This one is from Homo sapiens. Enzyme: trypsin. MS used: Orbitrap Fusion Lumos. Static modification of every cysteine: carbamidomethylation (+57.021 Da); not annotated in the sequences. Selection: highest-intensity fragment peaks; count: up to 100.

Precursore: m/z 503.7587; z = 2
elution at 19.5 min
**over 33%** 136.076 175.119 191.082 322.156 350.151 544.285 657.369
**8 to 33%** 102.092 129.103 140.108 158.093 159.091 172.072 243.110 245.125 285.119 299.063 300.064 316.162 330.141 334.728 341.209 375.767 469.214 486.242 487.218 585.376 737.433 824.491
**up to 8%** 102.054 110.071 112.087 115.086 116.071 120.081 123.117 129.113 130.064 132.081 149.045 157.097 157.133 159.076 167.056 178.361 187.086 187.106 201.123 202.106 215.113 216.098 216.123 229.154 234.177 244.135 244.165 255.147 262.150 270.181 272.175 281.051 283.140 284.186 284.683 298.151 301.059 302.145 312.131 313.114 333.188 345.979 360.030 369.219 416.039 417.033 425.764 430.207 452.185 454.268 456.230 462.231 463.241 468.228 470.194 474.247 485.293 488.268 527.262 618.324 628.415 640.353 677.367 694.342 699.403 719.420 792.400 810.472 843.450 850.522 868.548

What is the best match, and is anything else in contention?
YWLGPGASR
Conf.: 0.99
Other candidates: none

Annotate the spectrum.
657.369 (y7), 544.285 (y6), 322.156 (a2), 175.119 (y1), 350.151 (b2), 136.076 (immonium Y), 245.125 (y2-17), 316.162 (y3-17), 158.093 (y1-17), 159.091 (immonium W), 843.450 (y8), 112.087 (immonium R-17), 262.150 (y2), 244.135 (y5^2), 333.188 (y3), 527.262 (y6-17), 159.076 (int. AS), 216.098 (int. GAS), 129.113 (immonium R), 283.140 (int. GPGA)

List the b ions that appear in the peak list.
b2.

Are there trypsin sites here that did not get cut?
Count: 0.

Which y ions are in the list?
y1, y2, y3, y5, y6, y7 and y8.

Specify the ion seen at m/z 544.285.
mz=544.285; ion=y6; description=the last 6 residues (GPGASR), charge 1+